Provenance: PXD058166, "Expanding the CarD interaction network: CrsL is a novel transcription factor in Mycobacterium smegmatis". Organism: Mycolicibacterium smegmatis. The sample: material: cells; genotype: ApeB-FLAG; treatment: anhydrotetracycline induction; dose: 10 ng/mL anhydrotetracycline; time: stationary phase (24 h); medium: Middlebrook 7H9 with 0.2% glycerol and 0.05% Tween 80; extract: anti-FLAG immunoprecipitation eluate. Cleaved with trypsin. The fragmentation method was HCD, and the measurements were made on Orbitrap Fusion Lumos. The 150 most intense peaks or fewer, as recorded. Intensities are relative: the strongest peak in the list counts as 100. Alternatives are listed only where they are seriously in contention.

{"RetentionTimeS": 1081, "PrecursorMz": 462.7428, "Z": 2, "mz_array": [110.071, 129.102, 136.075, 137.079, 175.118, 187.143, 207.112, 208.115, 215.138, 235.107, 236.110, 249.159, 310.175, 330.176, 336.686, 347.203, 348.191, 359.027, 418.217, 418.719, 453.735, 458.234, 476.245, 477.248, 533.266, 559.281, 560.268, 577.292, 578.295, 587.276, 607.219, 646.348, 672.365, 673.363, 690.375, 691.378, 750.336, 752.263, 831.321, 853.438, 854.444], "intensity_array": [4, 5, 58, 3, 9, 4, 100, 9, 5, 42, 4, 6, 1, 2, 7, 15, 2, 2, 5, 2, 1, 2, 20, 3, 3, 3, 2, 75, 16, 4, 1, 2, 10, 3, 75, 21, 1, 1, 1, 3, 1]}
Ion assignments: y1 +R at 175.12, y3 +TA at 347.20, y4 +E at 476.25, y5 +T at 577.29, y6 +L at 690.38, y7 +Y at 853.44, b2 +AY at 235.11, b3 +L at 348.19, y4-H2O at 458.23, y5-H2O at 559.28, y6-H2O at 672.37, y6-H2O^2+ at 336.69, y7-H2O^2+ at 418.22, b3-H2O at 330.18, b5-H2O at 560.27, a2 at 207.11, parent-H2O^2+ at 453.74, internal LT-CO at 187.14, internal LT at 215.14, immonium Y at 136.08, immonium Y iso1 at 137.08, a2 iso1 at 208.12, b2 iso1 at 236.11, y7-H2O^2+ iso1 at 418.72, y4 iso1 at 477.25, y5 iso1 at 578.30, y6-H2O iso1 at 673.36, y6 iso1 at 691.38, y7 iso1 at 854.44
Peptide candidates:
#1 AYLTETAR	0.99
Intensity explained: 94% | Bond coverage: 6 of 7 | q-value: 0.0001 | Protein match: Flavin-binding monooxygenase (MSMEI_1992, I7FI54) | Residues: 90-97 | Species: Mycolicibacterium smegmatis